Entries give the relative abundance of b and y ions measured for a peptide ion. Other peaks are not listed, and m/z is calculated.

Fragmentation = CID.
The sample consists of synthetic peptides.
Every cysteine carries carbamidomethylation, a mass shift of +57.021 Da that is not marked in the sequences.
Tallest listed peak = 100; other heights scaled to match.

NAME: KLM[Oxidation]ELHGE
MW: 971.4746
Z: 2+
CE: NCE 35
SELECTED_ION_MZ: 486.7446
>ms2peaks
205.082 = 9% y2
228.116 = 1% y4²⁺
242.186 = 3% b2
342.141 = 13% y3
366.155 = 2% y6²⁺
384.707 = 54% b6²⁺
389.222 = 3% b3
413.218 = 30% b7²⁺
422.697 = 17% y7²⁺
455.225 = 100% y4
518.264 = 8% b4
584.267 = 6% y5
631.348 = 15% b5
731.303 = 13% y6
768.407 = 16% b6
844.387 = 19% y7

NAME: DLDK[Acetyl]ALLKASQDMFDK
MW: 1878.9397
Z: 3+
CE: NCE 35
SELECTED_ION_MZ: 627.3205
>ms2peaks
229.118 = 6% b2
344.145 = 2% b3
409.208 = 2% y3
435.687 = 2% y7²⁺
470.279 = 7% b8²⁺
471.205 = 1% y8²⁺
505.798 = 6% b9²⁺
514.251 = 6% b4
535.253 = 14% y9²⁺
540.249 = 5% y4
549.314 = 7% b10²⁺
585.288 = 5% b5
591.795 = 14% y10²⁺
613.343 = 3% b11²⁺
648.337 = 13% y11²⁺
655.276 = 6% y5
670.856 = 4% b12²⁺
683.855 = 23% y12²⁺
698.372 = 5% b6
736.377 = 2% b13²⁺
768.908 = 16% y13²⁺
783.334 = 9% y6
811.456 = 8% b7
826.422 = 100% y14²⁺
867.424 = 2% b15²⁺
870.366 = 7% y7
939.551 = 1% b8
941.403 = 6% y8
1010.588 = 2% b9

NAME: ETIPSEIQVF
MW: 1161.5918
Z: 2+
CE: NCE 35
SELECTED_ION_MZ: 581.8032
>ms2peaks
166.086 = 22% y1
231.098 = 4% b2
265.155 = 26% y2
344.182 = 35% b3
393.213 = 43% y3
441.234 = 22% b4
506.297 = 52% y4
528.266 = 22% b5
657.309 = 48% b6
770.393 = 30% b7
819.425 = 100% y7
898.452 = 39% b8
997.520 = 91% b9

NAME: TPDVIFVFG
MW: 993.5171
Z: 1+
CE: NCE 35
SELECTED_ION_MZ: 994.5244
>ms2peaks
413.203 = 4% b4
526.287 = 12% b5
582.329 = 1% y5
673.356 = 23% b6
772.424 = 100% b7
919.492 = 67% b8

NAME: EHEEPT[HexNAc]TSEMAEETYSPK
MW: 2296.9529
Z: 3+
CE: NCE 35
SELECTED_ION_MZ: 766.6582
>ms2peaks
244.166 = 16% y2
247.634 = 3% y4²⁺
267.109 = 8% b2
298.158 = 3% y5²⁺
331.198 = 100% y3
362.679 = 3% y6²⁺
427.201 = 4% y7²⁺
462.719 = 9% y8²⁺
463.691 = 8% b6²⁺
494.261 = 31% y4
514.214 = 3% b7²⁺
525.194 = 7% b4
528.239 = 14% y9²⁺
557.730 = 16% b8²⁺
592.761 = 12% y10²⁺
595.309 = 28% y5
622.247 = 30% b5
636.277 = 16% y11²⁺
686.800 = 11% y12²⁺
687.772 = 60% b10²⁺
723.290 = 59% b11²⁺
724.351 = 50% y6
787.812 = 13% b12²⁺
838.864 = 7% y13²⁺
852.333 = 10% b13²⁺
853.394 = 49% y7
887.390 = 27% y14²⁺
902.857 = 18% b14²⁺
924.431 = 34% y8
926.374 = 56% b6
951.912 = 1% y15²⁺
984.389 = 42% b15²⁺
1027.422 = 40% b7
1027.905 = 57% b16²⁺
1055.471 = 25% y9
1076.431 = 9% b17²⁺
1114.453 = 2% b8
1184.514 = 6% y10
1243.496 = 14% b9
1271.546 = 14% y11
1372.594 = 10% y12
1374.537 = 5% b10
1445.574 = 2% b11

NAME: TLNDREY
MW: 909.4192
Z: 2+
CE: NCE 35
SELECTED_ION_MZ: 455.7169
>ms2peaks
182.081 = 5% y1
215.139 = 27% b2
329.182 = 1% b3
348.651 = 2% y5²⁺
365.180 = 2% b6²⁺
405.193 = 2% y6²⁺
444.209 = 2% b4
467.225 = 2% y3
582.252 = 8% y4
600.310 = 2% b5
696.295 = 100% y5
729.353 = 9% b6
809.379 = 1% y6

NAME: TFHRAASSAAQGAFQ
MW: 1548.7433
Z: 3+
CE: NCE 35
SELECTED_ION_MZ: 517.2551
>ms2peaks
147.076 = 3% y1
294.145 = 25% y2
422.203 = 3% y4
465.233 = 2% b9²⁺
500.752 = 4% b10²⁺
550.262 = 2% y5
564.781 = 10% b11²⁺
593.292 = 12% b12²⁺
621.299 = 2% y6
628.810 = 74% b13²⁺
651.321 = 1% y13²⁺
684.358 = 1% b6
702.344 = 100% b14²⁺

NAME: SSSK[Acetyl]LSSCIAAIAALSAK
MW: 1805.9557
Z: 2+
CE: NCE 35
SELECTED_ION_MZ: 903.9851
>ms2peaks
305.182 = 8% y3
418.266 = 6% y4
432.209 = 6% b4
489.303 = 13% y5
545.293 = 13% b5
560.340 = 36% y6
588.326 = 1% y12²⁺
624.319 = 1% b12²⁺
632.325 = 4% b6
659.837 = 2% b13²⁺
673.424 = 16% y7
688.384 = 1% y14²⁺
695.356 = 2% b14²⁺
719.357 = 5% b7
744.461 = 21% y8
751.898 = 1% b15²⁺
773.437 = 10% y15²⁺
795.414 = 2% b16²⁺
815.499 = 31% y9
816.953 = 16% y16²⁺
860.469 = 2% y17²⁺
879.388 = 4% b8
928.583 = 15% y10
992.472 = 7% b9
1063.509 = 7% b10
1088.613 = 30% y11
1134.546 = 7% b11
1175.645 = 37% y12
1247.630 = 18% b12
1262.677 = 100% y13
1318.667 = 9% b13
1375.761 = 35% y14
1389.704 = 6% b14
1502.788 = 11% b15
1589.820 = 2% b16
1660.857 = 2% b17

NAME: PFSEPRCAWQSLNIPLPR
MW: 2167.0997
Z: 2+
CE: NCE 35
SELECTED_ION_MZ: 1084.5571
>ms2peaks
461.203 = 1% b4
482.309 = 9% y4
595.393 = 3% y5
709.436 = 3% y6
714.357 = 2% b6
787.364 = 2% b13²⁺
822.520 = 2% y7
854.459 = 100% y14²⁺
892.433 = 1% b15²⁺
909.552 = 6% y8
918.981 = 1% y15²⁺
945.425 = 1% b8
962.497 = 2% y16²⁺
1036.031 = 2% y17²⁺
1037.610 = 4% y9
1131.504 = 2% b9
1223.690 = 4% y10
1259.563 = 2% b10
1294.727 = 5% y11
1454.757 = 7% y12
1459.679 = 1% b12
1573.722 = 3% b13
1686.806 = 6% b14
1896.943 = 2% b16

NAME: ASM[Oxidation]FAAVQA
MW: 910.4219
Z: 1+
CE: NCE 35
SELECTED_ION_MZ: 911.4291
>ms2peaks
459.256 = 1% y5
524.217 = 6% b5
595.254 = 23% b6
606.325 = 2% y6
694.323 = 100% b7
753.360 = 2% y7
822.381 = 50% b8
840.392 = 5% y8

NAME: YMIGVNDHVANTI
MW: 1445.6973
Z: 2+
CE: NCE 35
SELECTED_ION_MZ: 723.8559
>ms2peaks
233.150 = 5% y2
295.111 = 25% b2
347.193 = 5% y3
408.195 = 15% b3
418.230 = 1% y4
465.217 = 5% b4
465.711 = 3% b8²⁺
515.245 = 3% b9²⁺
517.298 = 1% y5
520.262 = 2% y10²⁺
550.763 = 3% b10²⁺
564.285 = 14% b5
576.804 = 8% y11²⁺
607.785 = 30% b11²⁺
642.324 = 5% y12²⁺
654.357 = 8% y6
658.309 = 100% b12²⁺
678.328 = 9% b6
769.384 = 8% y7
793.355 = 4% b7
883.427 = 34% y8
930.414 = 8% b8
982.495 = 7% y9
1029.482 = 19% b9
1039.517 = 48% y10
1100.519 = 29% b10
1152.601 = 55% y11
1214.562 = 21% b11
1315.610 = 1% b12